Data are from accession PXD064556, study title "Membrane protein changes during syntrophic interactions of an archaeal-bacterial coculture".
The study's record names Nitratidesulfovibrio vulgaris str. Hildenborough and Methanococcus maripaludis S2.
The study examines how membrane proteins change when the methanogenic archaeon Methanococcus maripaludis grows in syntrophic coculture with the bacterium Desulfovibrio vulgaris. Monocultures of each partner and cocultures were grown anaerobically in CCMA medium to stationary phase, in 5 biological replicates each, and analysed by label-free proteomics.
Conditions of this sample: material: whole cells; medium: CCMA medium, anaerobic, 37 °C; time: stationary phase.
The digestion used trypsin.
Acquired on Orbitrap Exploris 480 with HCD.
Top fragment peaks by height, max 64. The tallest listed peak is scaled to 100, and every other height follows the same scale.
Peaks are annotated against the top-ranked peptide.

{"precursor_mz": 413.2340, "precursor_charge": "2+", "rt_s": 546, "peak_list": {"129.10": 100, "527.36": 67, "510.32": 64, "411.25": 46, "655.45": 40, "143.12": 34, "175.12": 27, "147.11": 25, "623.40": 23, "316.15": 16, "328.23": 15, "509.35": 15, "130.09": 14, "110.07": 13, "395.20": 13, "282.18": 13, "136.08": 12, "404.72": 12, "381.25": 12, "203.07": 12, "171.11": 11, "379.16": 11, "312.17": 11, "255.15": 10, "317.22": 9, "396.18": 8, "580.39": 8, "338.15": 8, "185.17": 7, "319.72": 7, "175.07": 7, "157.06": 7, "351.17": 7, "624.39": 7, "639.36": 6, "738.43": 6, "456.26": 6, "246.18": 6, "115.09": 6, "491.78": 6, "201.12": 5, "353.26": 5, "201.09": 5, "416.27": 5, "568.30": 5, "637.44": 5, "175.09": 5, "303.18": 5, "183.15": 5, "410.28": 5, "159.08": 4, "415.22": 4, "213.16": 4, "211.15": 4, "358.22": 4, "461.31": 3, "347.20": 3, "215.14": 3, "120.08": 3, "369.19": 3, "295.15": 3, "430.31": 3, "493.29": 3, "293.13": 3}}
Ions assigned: 175.12 y1 | 411.25 y3 | 510.32 y4 | 623.40 y5 | 738.43 y6 | 203.07 b2 | 316.15 b3 | 415.22 b4 | 295.15 y2-NH3 | 493.29 y4-NH3 | 175.07 a2 | 404.72 prec-NH3²⁺ | 110.07 H immonium
Suggested sequence: SDIVVHR
Estimated probability: 0.99
Close rivals: nothing close
Elemental formula: C35H60N12O11; Theoretical neutral mass: 824.4505 Da; Organism: Nitratidesulfovibrio vulgaris; Neutral mass: 824.453 Da; Stretches of unproven order: V5-H6